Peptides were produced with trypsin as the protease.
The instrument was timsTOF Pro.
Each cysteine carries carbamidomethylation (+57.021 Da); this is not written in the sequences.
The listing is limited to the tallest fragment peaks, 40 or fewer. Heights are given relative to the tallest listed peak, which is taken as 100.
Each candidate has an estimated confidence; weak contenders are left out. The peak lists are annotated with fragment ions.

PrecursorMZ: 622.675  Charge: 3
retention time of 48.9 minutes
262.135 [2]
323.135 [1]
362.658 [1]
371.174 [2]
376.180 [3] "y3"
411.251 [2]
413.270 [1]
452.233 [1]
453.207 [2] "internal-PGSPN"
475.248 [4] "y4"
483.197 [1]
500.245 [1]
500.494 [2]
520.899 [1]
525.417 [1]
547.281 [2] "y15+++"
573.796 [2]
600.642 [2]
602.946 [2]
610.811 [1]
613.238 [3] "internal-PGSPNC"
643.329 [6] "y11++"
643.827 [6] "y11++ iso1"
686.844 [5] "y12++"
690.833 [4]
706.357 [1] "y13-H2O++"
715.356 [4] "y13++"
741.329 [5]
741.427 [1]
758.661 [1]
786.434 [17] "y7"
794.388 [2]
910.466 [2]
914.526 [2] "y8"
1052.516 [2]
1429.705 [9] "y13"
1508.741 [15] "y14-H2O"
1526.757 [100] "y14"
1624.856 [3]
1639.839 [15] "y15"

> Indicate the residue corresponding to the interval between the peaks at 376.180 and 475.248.
Spacing 99.068 -> valine (V), residue mass 99.068.

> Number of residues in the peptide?
Residue count: 17.

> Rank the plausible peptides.
LIIPGSPNCKPTIVNDK (confidence 0.99)